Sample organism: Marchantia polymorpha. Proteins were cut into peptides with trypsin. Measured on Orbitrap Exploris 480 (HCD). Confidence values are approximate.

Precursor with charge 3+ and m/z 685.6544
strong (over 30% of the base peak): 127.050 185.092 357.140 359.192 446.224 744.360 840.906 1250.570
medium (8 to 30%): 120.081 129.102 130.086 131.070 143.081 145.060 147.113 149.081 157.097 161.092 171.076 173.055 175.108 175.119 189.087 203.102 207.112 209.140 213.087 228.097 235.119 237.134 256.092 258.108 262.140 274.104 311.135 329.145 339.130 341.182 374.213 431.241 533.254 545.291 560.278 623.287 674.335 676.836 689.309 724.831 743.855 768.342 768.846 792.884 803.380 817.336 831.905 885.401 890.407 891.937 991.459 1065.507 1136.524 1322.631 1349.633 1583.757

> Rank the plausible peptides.
GDTTPPHVGTTTSEEVSPDK
Confidence: 99%

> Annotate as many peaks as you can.
129.10 y1-H2O; 130.09 y1-NH3; 145.06 a2; 147.11 y1; 157.10 int VG; 161.09 int TS-CO; 171.08 int TS-H2O; 173.06 b2; 175.11 int TT-CO; 185.09 int SP; 189.09 int TS; 203.10 int TT; 209.14 int HV-CO; 213.09 int PD; 235.12 int PH; 237.13 int HV; 256.09 b3-H2O; 262.14 y2; 274.10 b3; 341.18 y3-H2O; 357.14 b4-H2O; 359.19 y3; 431.24 int PPHV; 446.22 y4; 545.29 y5; 674.34 y6; 743.86 y14^2; 803.38 y7; 831.91 y16-H2O^2; 840.91 y16^2; 890.41 y8; 991.46 y9; 1250.57 y12; 1349.63 y13; 1583.76 y15